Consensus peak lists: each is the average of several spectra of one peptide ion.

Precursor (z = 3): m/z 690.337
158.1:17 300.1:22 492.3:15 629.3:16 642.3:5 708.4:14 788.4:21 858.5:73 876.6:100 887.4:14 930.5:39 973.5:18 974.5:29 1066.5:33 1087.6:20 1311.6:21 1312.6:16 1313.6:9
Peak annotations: y17++ = 876.6, y8+ = 858.5, y10+ = 1066.5, b3-H2O+ = 300.1, y13+ = 1311.6, y1-NH3+ = 158.1, y13+ iso1 = 1312.6
Interpretation: ETSPEDVGGMHAAVGILTER (60%)

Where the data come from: Organism(s): Zea mays. Fragmentation technique: HCD. Low-resolution MS/MS; allow 0.5 m/z on fragment masses.